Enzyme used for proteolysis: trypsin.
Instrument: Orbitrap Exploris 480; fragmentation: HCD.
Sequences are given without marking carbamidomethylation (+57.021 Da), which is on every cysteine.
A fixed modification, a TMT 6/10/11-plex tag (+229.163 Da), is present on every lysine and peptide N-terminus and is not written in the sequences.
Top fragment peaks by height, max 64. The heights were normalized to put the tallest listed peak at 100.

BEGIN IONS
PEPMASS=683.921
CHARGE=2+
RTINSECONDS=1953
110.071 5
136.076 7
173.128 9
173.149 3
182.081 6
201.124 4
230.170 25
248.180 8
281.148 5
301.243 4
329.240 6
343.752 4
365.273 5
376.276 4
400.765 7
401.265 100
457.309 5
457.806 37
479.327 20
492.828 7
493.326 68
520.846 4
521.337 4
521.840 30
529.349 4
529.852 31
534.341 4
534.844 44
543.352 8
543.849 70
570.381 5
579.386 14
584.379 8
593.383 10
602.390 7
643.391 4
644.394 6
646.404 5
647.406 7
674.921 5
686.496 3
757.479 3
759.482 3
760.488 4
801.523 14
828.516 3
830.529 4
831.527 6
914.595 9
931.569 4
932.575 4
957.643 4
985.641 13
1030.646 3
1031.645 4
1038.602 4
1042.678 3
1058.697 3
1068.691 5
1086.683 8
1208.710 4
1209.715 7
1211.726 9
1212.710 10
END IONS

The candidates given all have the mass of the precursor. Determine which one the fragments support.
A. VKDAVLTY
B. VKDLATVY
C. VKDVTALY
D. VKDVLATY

Select B (VKDLATVY).

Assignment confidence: 99%
Peaks accounted for:
136.076  imm Y
173.128  internal TV-CO
182.081  y1
201.124  internal TV
230.170  whole tag
281.148  y2
301.243  a1
329.240  b1
457.806  b4 2+
493.326  b5 2+
534.844  b6-H2O 2+
543.849  b6 2+
584.379  b7-H2O 2+
593.383  b7 2+
674.921  precursor-H2O 2+
686.496  b2
801.523  b3
957.643  a5
985.641  b5
1038.602  y7
1058.697  a6
1086.683  b6